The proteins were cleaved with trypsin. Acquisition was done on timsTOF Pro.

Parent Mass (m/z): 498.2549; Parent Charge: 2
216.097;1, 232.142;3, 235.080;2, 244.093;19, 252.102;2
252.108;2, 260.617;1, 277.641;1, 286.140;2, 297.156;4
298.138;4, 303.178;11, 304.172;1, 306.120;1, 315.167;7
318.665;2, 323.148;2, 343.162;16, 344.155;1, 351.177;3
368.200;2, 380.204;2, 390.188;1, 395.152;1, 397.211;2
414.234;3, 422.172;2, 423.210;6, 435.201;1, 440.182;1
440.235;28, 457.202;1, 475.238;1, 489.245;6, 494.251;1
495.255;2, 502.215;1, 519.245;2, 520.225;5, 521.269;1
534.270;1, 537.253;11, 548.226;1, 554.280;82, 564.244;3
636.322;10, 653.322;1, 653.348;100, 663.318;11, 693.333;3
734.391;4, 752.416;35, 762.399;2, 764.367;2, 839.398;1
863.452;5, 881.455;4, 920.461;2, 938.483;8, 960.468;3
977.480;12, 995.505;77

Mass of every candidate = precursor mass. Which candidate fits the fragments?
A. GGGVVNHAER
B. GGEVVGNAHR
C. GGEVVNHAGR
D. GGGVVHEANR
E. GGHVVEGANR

Answer: C

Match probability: 99%
Assignments: a3 (216.10); y2 (232.14); b3 (244.09); internal-NH (252.11); y5(2+) (277.64); internal-GEV (286.14); y3 (303.18); a4 (315.17); y6-NH3(2+) (318.67); internal-NHA (323.15); b4 (343.16); internal-VNH (351.18); y7-NH3(2+) (368.20); y4-NH3 (423.21); y4 (440.24); precursor-H2O(2+) (489.25); y5-NH3 (537.25); y5 (554.28); y6-NH3 (636.32); y6 (653.35); b7 (693.33); y7 (752.42); b8 (764.37); y8-H2O (863.45); y8 (881.46); y9-H2O (920.46); y9 (938.48); precursor (995.51)